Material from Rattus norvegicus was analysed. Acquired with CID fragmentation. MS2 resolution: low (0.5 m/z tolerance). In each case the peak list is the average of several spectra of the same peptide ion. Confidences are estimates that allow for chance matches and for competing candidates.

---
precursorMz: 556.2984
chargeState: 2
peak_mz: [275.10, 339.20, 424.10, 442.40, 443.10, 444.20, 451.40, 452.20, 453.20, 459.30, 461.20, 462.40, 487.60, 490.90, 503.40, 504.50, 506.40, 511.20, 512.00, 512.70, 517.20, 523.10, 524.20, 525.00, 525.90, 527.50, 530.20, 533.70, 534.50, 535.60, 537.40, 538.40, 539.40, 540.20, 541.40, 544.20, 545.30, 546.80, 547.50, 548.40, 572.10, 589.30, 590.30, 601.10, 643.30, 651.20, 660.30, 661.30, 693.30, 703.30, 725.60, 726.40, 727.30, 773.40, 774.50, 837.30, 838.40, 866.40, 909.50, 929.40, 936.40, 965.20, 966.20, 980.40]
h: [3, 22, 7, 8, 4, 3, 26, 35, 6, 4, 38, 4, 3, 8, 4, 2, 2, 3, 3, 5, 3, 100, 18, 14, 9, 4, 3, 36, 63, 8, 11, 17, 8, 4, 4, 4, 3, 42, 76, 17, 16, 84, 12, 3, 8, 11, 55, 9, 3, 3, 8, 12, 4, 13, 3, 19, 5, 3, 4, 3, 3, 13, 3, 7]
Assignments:
- 275.10: y2+
- 461.20: y3+
- 589.30: y4+
- 660.30: y5+
- 773.40: y6+
- 451.40: y7++
- 339.20: b3+
- 452.20: b4+
- 523.10: b5+
- 651.20: b6+
- 837.30: b7+
- 965.20: b8+
- 643.30: y5-NH3+
- 547.50: parent-H2O++
- 453.20: b4+ isotope
- 462.40: y3+ isotope
- 524.20: b5+ isotope
- 590.30: y4+ isotope
- 661.30: y5+ isotope
- 774.50: y6+ isotope
- 838.40: b7+ isotope
- 966.20: b8+ isotope
Peptide matches: {"Q[Gln->pyro-Glu]VQLAQWQK": "99%"}
Mods: cyclisation to pyroglutamate on Q1; Molecular formula: C51H78N14O14; Intensity explained: 60%; Bonds covered: 7 of 8; Order taken from the database: Q1-V2